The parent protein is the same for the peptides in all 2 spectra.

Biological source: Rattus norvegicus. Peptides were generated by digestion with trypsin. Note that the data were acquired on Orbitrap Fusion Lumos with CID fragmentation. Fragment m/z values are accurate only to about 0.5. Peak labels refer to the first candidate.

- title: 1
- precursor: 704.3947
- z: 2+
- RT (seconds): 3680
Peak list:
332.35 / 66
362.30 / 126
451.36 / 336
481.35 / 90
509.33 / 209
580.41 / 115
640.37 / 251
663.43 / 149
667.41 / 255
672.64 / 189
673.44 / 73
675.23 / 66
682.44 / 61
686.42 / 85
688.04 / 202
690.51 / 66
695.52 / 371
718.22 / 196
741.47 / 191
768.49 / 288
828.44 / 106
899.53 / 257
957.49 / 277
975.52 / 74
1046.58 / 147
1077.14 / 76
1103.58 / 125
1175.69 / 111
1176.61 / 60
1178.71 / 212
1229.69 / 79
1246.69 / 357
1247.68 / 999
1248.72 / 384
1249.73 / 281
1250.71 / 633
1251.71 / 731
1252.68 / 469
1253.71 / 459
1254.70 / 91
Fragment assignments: y1 (451.36) | y2 (580.41) | y3 (667.41) | y4 (768.49) | y5 (899.53) | y6 (1046.58) | b1 (362.30) | b2 (509.33) | b3 (640.37) | b4 (741.47) | b5 (828.44) | b6 (957.49) | a2 (481.35) | parent-H2O^2+ (695.52)
Peptide matches:
  (+304.21)-GFMTSEK(+304.21) - confident

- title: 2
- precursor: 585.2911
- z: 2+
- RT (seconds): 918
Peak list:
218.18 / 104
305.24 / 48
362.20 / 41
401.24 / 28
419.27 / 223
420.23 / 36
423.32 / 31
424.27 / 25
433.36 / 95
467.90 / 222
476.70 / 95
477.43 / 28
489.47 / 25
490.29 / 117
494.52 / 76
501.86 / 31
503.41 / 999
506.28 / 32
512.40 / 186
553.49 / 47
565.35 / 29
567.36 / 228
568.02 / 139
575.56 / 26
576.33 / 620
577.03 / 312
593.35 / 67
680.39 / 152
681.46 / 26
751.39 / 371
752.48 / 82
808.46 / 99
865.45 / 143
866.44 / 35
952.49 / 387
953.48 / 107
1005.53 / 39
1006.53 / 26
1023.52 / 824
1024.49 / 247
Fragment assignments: y2 (218.18) | y3 (305.24) | y4 (362.20) | y6 (490.29) | y9 (751.39) | b2 (506.28) | b3 (593.35) | b4 (680.39) | b6 (808.46) | b7 (865.45) | b8 (952.49) | b9 (1023.52) | y5-H2O (401.24) | b9-H2O (1005.53) | a3 (565.35) | y5 or b1 (419.27) | parent-H2O^2+ (576.33) | b4 13C (681.46) | y9 13C (752.48) | b7 13C (866.44) | b8 13C (953.48) | b9 13C (1024.49)
Peptide matches:
  (+304.21)-NSSSAGGSAQ - confident

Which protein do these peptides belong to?
Pro-opiomelanocortin (Pomc, P01194).

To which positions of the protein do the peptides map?
NSSSAGGSAQ (91-100), GFMTSEK (207-213).

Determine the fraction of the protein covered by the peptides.
7% (17 of 235 residues).